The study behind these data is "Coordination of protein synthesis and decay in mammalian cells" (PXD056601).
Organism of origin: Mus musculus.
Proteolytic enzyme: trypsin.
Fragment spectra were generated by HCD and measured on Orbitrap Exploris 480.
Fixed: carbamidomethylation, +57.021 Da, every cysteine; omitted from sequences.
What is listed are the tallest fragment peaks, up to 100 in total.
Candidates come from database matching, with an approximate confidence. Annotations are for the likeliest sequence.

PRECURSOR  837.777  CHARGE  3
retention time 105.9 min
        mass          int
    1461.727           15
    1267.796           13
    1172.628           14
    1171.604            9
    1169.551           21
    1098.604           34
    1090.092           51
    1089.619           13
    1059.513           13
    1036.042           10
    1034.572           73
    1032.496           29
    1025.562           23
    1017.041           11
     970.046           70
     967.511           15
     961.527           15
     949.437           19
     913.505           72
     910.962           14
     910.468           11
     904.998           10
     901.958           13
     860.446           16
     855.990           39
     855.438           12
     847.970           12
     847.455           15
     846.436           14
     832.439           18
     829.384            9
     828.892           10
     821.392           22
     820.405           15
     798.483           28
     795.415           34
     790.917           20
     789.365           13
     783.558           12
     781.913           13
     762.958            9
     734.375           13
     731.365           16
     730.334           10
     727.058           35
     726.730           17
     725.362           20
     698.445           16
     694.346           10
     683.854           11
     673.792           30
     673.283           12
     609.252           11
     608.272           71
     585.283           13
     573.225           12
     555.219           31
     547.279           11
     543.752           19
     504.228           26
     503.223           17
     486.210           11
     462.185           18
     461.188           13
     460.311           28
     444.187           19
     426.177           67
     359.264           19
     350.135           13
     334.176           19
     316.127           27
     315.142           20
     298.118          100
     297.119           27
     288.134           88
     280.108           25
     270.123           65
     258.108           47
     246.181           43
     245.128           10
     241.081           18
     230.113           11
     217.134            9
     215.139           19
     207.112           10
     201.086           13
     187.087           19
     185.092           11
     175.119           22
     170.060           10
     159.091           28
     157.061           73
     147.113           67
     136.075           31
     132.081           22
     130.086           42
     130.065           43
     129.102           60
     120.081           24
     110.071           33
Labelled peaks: y1 at 147.113 | y2 at 246.181 | y3 at 359.264 | y4 at 460.311 | y12^2 at 698.445 | y13^2 at 762.958 | y14^2 at 798.483 | y15^2 at 855.990 | y16^2 at 913.505 | y17^2 at 970.046 | y18^2 at 1034.572 | y19^2 at 1098.604 | b2 at 316.127 | b3 at 444.187 | b4 at 573.225 | y1-H2O at 129.102 | y1-NH3 at 130.086 | y16-NH3^2 at 904.998 | y17-NH3^2 at 961.527 | y18-H2O^2 at 1025.562 | y19-NH3^2 at 1090.092 | b2-H2O at 298.118 | b3-H2O at 426.177 | b4-H2O at 555.219 | a2 at 288.134 | int(AE) at 201.086 | int(LT) at 215.139 | int(QE-CO) at 230.113 | int(QE) at 258.108 | imm W at 159.091
Call: EWQELDDAEKAQREPLLTLVK
Probability: 99%
Close rivals: none in contention
Mods: none; Monoisotopic mass: 2510.3017 Da; Matched intensity: 46%; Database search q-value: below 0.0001; Order not fixed by the main ion series: E1-W2, K10-L17